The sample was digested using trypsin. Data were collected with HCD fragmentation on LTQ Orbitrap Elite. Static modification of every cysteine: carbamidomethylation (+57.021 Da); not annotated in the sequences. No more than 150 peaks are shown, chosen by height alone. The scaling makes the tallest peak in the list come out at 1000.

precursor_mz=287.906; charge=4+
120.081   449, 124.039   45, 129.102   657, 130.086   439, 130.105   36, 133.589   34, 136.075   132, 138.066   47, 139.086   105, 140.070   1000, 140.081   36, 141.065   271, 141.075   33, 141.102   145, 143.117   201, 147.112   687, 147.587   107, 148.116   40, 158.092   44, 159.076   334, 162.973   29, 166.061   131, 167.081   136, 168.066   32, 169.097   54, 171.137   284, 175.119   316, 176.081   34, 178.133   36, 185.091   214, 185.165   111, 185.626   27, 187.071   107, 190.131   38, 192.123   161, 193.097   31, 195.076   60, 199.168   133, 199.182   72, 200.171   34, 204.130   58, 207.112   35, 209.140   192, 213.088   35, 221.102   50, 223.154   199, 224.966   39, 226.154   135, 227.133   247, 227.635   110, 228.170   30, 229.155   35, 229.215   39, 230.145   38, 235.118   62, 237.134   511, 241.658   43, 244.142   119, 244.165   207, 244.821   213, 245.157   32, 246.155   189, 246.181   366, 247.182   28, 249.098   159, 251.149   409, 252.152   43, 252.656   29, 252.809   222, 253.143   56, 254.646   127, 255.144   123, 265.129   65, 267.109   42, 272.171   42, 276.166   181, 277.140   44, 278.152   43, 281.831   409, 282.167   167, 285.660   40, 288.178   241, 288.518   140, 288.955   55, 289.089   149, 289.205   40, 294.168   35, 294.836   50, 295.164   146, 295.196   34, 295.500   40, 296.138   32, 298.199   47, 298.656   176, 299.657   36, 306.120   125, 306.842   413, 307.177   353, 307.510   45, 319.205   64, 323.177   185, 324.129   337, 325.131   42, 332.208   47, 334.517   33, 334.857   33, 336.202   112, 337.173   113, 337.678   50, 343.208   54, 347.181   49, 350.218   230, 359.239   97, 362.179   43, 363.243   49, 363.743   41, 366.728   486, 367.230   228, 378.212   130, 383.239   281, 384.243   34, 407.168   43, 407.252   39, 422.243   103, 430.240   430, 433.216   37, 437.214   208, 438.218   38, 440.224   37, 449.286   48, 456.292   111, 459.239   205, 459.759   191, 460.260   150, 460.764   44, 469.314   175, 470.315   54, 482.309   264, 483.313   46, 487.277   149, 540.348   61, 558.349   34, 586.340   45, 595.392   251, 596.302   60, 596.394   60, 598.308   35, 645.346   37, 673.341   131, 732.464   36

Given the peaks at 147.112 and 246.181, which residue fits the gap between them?
A residue mass of 99.068, that of valine (V), matches the observed gap of 99.069.

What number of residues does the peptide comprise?
Its length is 10 residues.

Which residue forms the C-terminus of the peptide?
The residue is lysine (K).

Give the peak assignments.
m/z 147.112: y1
m/z 246.181: y2
m/z 383.239: y3
m/z 192.123: y3 2+
m/z 482.309: y4
m/z 241.658: y4 2+
m/z 595.392: y5
m/z 298.199: y5 2+
m/z 366.728: y6 2+
m/z 244.821: y6 3+
m/z 459.759: y8 2+
m/z 306.842: y8 3+
m/z 129.102: y1-H2O
m/z 130.086: y1-NH3
m/z 228.170: y2-H2O
m/z 229.155: y2-NH3
m/z 422.243: y7-H2O 2+
m/z 213.088: b2-H2O
m/z 306.120: internal GEH-H2O
m/z 324.129: internal GEH
m/z 336.202: internal VHV
m/z 350.218: internal HLV
m/z 437.214: internal GEHL
m/z 449.286: internal LVHV
m/z 487.277: internal HLVH
m/z 130.105: y1-H2O isotope
m/z 148.116: y1 isotope
m/z 245.157: y6 3+ isotope
m/z 247.182: y2 isotope
m/z 307.177: y8 3+ isotope
m/z 307.510: y8 3+ 2nd isotope
m/z 325.131: internal GEH isotope
m/z 367.230: y6 2+ isotope
m/z 384.243: y3 isotope
m/z 438.218: internal GEHL isotope
m/z 460.260: y8 2+ isotope
m/z 460.764: y8 2+ 2nd isotope
m/z 483.313: y4 isotope
m/z 596.394: y5 isotope

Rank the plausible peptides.
ETGEHLVHVK, high, 99%

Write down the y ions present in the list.
y1, y2, y3, y4, y5, y6 and y8.

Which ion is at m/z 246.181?
m/z 246.181, ion y2, the last 2 residues (VK), charge 1+.

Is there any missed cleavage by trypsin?
Count: 0.